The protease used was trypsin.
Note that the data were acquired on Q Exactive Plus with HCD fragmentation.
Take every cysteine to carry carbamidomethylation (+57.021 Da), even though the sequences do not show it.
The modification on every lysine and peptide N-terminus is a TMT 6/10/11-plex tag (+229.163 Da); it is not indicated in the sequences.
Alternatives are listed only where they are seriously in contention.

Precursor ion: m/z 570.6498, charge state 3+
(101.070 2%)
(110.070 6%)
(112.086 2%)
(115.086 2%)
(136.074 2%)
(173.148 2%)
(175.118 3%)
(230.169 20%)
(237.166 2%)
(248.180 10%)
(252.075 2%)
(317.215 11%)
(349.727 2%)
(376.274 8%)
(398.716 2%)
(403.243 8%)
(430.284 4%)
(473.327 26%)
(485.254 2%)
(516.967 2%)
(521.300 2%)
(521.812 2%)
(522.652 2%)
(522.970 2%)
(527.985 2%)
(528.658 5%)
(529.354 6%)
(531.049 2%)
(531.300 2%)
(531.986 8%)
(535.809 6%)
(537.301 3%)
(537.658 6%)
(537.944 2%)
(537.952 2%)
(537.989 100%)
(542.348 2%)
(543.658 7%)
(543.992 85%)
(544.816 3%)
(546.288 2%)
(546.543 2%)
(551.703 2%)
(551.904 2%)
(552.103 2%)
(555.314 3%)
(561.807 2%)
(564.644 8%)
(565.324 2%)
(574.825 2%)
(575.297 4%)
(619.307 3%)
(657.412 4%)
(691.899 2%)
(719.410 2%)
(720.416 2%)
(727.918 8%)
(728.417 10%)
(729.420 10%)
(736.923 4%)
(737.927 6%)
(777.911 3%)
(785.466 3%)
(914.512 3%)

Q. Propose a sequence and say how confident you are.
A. SLVQQERS[Phospho]PK (high, 99%)

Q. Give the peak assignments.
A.
mz,ion
537.99,parent-H3PO4+++
473.33,y2
230.17,cleaved tag
376.27,y1
564.64,parent-H2O+++
535.81,b7++
529.35,b3
430.28,b2
657.41,b4
914.51,b6
785.47,b5
619.31,b8++
542.35,y3-H3PO4
101.07,imm(Q)
112.09,imm(R-NH3)
237.17,y2++
349.73,y4-H3PO4++
398.72,y4++

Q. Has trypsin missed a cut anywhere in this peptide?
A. Missed sites: 1, after R7.

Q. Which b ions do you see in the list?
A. b2, b3, b4, b5, b6, b7 and b8.

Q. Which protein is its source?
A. NACHT, LRR and PYD domains-containing protein 3 isoform X1 (si:ch211-181d7.2, A0A8M6YSM0), residues 87 to 96.